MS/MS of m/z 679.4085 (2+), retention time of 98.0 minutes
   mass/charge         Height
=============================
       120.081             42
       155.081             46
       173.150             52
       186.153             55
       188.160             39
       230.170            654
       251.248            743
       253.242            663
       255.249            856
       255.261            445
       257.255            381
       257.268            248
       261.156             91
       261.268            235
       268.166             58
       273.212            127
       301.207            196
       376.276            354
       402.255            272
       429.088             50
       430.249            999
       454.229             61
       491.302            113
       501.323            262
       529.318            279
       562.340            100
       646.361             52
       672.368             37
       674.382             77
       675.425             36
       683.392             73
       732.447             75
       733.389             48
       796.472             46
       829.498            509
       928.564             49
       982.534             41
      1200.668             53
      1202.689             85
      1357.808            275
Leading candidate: (+229.16)-AEVPGLADK(+229.16)
ID confidence: 0.99
Monoisotopic mass: 1356.8019 Da
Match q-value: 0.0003
Measured neutral mass: 1356.802 Da
Interpreted peaks: 230.17 tag ion | 268.17 int. PGL | 273.21 a(1) | 301.21 b(1) | 376.28 y(1) | 402.26 a(2) | 430.25 b(2) | 454.23 int. PGLAD | 491.30 y(2) | 501.32 a(3) | 529.32 b(3) | 562.34 y(3) | 675.43 y(4) | 683.39 b(5) | 732.45 y(5) | 796.47 b(6) | 829.50 y(6) | 928.56 y(7) | 982.53 b(8) | 1357.81 prec

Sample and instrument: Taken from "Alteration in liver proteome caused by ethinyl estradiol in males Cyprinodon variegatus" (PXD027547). In terms of species, the sample is from Cyprinodon variegatus. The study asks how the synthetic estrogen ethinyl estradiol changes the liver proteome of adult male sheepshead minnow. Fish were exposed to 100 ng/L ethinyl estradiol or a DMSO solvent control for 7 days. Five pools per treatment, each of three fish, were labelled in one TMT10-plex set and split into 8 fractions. Conditions of this sample: run type: fraction series; material: liver; sex: male; TMT mix: 5 ethinyl estradiol 100 ng/L pools and 5 solvent control (DMSO) pools; time: 7 days exposure. Digestion protease: trypsin. Note that the instrument was LTQ Orbitrap Elite.